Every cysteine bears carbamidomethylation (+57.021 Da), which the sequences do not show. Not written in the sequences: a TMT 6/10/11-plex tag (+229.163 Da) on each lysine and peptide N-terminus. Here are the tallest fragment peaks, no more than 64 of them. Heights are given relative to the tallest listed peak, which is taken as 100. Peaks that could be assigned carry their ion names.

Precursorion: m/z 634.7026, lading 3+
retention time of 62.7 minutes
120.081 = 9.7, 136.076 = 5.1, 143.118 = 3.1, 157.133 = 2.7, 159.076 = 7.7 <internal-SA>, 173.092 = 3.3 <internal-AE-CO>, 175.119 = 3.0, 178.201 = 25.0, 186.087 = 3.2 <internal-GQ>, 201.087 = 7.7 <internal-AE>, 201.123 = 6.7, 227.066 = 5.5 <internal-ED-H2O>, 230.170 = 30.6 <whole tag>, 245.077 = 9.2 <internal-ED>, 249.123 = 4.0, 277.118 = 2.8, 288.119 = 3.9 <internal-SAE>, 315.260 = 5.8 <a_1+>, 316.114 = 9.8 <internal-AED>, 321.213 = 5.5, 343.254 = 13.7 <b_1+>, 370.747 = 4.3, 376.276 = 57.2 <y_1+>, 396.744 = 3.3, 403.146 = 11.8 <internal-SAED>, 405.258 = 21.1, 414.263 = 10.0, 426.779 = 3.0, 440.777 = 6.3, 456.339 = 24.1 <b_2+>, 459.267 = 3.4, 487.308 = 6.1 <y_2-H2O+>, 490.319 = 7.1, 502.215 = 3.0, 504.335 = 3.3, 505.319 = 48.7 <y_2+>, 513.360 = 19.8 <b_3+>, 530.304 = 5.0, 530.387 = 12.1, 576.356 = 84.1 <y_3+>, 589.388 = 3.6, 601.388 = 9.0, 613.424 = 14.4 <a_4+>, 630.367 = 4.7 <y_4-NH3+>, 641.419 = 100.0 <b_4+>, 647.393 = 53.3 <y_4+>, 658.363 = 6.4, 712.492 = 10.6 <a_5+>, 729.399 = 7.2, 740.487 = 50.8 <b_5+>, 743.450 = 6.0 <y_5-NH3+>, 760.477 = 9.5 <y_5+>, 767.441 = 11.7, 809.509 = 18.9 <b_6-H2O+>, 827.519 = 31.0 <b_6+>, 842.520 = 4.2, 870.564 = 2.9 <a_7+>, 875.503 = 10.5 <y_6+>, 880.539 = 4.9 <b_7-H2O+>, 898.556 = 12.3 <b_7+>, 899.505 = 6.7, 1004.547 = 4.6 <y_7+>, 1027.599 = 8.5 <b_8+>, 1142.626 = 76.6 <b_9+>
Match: LLGQVSAEDLAAEK (0.99)
Modified residues: only the fixed ones | Chemical formula: C78[13C]8H146N18[15N]2O27 | Monoisotopic mass: 1901.0875 Da | Backbone bonds with an ion: 13 of 13 | From protein: Biliverdin reductase A (Blvra, Q9CY64) | Position in protein: 261-274 | Species: Mus musculus | Order not shown by the fragments: none

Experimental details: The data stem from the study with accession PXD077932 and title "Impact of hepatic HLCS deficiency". In terms of species, the sample is from Mus musculus. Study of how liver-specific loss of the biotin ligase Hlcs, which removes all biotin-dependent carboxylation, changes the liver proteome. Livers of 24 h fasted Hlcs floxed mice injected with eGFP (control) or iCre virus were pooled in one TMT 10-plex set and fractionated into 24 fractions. Recorded for this sample: run type: fraction series; material: liver; genotype: Hlcs floxed; time: 24 h fasted; tmt mix: eGFP-injected control and iCre-injected Hlcs liver knockout; fraction: 5. Proteins were cut into peptides with trypsin. MS/MS on Orbitrap Fusion Lumos, fragmentation by HCD.